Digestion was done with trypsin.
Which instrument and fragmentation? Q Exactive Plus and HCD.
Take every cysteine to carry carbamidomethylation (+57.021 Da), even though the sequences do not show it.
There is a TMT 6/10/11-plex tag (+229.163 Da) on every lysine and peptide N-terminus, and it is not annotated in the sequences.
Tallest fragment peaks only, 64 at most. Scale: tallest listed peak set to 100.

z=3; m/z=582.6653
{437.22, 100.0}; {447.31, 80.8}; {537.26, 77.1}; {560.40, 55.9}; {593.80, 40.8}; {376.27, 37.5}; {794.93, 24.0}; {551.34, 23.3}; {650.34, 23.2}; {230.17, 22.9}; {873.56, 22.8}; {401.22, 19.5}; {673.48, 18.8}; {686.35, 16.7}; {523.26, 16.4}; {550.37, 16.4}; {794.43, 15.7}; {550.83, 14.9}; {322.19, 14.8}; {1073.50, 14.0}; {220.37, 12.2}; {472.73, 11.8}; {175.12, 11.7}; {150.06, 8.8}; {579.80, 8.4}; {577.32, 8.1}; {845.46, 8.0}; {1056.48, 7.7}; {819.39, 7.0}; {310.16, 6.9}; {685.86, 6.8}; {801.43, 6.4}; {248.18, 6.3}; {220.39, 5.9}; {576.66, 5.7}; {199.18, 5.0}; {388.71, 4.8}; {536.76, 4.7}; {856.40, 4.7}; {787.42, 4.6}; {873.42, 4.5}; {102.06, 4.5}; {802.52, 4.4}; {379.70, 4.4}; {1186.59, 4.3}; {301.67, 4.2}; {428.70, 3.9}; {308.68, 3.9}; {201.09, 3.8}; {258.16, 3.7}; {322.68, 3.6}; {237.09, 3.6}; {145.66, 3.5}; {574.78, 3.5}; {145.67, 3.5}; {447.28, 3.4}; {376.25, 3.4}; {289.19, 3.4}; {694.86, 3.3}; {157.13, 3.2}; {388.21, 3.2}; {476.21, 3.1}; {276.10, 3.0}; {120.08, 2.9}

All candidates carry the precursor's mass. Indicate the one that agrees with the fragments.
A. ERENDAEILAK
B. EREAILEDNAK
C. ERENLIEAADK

A, namely ERENDAEILAK.

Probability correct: 98%
Explained peaks:
- 102.06: imm(E)
- 201.09: internal AE
- 230.17: intact tag
- 258.16: b(2)(2+)
- 322.68: b(3)(2+)
- 376.27: y(1)
- 379.70: b(4)(2+)
- 428.70: b(5)-17(2+)
- 437.22: b(5)(2+)
- 447.31: y(2)
- 472.73: b(6)(2+)
- 537.26: b(7)(2+)
- 560.40: y(3)
- 576.66: parent-18(3+)
- 593.80: b(8)(2+)
- 650.34: b(9)(2+)
- 673.48: y(4)
- 685.86: b(10)(2+)
- 802.52: y(5)
- 856.40: b(5)-17
- 873.42: b(5)
- 873.56: y(6)
- 1056.48: b(7)-17
- 1073.50: b(7)
- 1186.59: b(8)